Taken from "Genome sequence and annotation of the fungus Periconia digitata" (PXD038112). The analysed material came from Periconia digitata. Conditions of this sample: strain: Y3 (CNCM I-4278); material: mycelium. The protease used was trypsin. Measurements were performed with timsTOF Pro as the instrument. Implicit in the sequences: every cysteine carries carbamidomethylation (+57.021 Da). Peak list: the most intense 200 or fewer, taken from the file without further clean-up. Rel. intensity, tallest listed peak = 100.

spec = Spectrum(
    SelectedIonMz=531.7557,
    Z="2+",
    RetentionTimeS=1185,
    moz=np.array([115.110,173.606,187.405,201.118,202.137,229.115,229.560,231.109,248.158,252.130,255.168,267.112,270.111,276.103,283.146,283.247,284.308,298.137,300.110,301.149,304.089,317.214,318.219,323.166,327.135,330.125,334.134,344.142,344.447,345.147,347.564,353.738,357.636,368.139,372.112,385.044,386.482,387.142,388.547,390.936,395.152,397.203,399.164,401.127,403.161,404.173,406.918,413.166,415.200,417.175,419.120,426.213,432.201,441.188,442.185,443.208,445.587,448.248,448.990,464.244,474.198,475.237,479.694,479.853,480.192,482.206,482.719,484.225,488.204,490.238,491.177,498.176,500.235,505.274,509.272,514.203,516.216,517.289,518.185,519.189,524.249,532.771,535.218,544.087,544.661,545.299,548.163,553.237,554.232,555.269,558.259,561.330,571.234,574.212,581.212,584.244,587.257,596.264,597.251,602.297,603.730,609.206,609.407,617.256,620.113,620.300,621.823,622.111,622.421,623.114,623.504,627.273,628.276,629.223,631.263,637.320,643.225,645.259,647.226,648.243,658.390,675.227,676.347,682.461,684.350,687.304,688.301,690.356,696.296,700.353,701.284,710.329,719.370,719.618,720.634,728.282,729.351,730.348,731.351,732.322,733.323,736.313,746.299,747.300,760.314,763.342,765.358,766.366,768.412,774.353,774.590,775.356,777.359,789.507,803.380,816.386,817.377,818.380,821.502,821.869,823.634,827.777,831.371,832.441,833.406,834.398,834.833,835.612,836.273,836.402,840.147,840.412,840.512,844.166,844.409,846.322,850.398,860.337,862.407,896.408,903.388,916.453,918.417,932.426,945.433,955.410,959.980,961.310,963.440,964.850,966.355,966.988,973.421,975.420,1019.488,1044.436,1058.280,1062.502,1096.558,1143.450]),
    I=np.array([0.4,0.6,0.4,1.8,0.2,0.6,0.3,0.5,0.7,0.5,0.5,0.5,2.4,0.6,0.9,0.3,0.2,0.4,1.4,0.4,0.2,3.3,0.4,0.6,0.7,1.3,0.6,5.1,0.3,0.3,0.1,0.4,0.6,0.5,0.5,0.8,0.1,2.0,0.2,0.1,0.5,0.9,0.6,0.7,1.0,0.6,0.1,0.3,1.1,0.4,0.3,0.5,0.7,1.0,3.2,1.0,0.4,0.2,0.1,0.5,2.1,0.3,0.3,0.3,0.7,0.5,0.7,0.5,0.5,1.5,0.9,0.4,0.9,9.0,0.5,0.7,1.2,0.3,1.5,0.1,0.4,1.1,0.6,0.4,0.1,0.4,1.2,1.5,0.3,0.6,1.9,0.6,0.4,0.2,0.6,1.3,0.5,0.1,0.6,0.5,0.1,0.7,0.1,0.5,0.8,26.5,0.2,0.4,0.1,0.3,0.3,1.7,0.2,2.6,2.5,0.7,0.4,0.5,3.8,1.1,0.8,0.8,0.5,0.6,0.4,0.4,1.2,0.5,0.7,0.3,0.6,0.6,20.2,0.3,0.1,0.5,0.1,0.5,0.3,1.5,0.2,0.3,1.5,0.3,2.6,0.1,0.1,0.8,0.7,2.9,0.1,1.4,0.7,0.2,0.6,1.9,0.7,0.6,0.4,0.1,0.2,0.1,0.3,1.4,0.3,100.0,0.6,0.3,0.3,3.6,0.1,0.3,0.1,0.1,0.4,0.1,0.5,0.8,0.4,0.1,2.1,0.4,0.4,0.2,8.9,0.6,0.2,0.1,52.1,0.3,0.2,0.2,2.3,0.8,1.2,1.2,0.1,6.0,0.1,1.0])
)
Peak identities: y3 +IGK (317.214), y4 +M (448.248), y5 +G (505.274), y6 +D (620.300), y7 +V (719.370), y8 +D (834.398), y9 +E (963.440), b2 +VE (229.115), b3 +D (344.142), b4 +V (443.208), b7 +DGM (746.299), y6-H2O (602.297), y8-H2O (816.386), y8-NH3 (817.377), y9-H2O (945.433), b6-H2O (597.251), b7-H2O (728.282), a2 (201.118), prec (1062.502), internal DVD (330.125), internal VDGM (403.161), internal DGMI (417.175), y3 M+1 (318.219), b3 M+1 (345.147), b7 M+1 (747.300), y8-NH3 M+1 (818.380)
Candidates:
1) VEDVDGMIGK: 99%
Mods: none; Molecular formula: C44H75N11O17S; Error: -8.9 ppm; Matched intensity: 68%; Bond coverage: 7 of 9; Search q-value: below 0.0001; Protein's organism: Periconia digitata; Order not fixed by the main ion series: I8-K10